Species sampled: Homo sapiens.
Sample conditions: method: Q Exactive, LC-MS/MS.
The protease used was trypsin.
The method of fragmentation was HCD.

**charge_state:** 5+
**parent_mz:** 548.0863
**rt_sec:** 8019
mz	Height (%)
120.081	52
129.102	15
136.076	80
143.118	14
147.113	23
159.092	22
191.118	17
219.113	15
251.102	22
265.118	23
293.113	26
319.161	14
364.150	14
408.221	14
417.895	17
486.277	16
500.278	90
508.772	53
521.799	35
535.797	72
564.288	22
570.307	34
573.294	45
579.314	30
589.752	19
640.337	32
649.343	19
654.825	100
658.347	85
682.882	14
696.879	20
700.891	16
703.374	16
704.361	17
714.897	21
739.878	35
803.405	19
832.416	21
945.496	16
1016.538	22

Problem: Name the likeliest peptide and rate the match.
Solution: (carb)-GLFRAAVPSGASTGIYEALELRDGDK (99%)

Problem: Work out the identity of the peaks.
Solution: y1 = 147.113, y3 = 319.161, y6 = 703.374, y7 = 832.416, y8 = 945.496, y9 = 1016.538, y9^2+ = 508.772, y10^2+ = 573.294, y11^2+ = 654.825, y13^2+ = 739.878, b11^2+ = 535.797, b14^2+ = 658.347, y1-H2O = 129.102, y10-H2O^2+ = 564.288, b14-H2O^2+ = 649.343, YE-CO internal = 265.118, YE internal = 293.113, YEA internal = 364.150, F immonium = 120.081, Y immonium = 136.076

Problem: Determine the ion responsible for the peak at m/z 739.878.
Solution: The ion observed at m/z 739.878 is y13^2+. It represents the last 13 residues (GIYEALELRDGDK), charge 2+.

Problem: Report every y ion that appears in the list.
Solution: y1, y3, y6, y7, y8, y9, y10, y11 and y13.